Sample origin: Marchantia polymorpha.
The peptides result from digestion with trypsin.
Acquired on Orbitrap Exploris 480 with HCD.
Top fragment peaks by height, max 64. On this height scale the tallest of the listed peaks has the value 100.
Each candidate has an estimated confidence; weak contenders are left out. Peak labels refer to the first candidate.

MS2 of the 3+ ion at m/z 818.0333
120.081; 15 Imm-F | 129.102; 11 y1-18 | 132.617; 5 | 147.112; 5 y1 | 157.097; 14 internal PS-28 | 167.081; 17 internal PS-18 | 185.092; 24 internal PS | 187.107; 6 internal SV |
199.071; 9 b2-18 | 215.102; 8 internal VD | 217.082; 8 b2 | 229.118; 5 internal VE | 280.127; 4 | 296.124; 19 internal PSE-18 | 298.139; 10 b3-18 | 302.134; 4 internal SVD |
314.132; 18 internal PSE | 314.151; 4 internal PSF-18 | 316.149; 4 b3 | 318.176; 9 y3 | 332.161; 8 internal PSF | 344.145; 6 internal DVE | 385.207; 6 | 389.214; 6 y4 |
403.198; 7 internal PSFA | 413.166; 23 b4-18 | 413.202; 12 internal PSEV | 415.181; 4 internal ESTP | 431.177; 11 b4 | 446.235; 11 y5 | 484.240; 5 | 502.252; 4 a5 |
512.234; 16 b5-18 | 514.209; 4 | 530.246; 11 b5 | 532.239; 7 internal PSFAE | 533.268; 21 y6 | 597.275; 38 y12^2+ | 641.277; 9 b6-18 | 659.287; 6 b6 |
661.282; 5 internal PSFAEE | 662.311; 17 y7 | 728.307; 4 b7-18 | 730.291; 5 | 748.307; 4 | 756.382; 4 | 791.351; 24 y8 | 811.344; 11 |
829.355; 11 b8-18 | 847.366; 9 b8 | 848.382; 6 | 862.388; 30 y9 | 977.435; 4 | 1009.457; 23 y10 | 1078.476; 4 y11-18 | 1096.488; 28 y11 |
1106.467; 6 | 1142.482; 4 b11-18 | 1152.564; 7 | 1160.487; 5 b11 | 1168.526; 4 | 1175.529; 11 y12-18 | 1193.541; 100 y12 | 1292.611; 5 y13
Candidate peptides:
1) ESVDVESTPSEVPSFAEESGAGNK (99%)
Theoretical neutral mass: 2451.0925 Da | Precursor mass error: -5.9 ppm | Backbone bonds with an ion: 18 of 23 | Cleavage: one end was not made by the enzyme | Order not shown by the fragments: E1-S2, S7-T8, P9-E11, G22-N23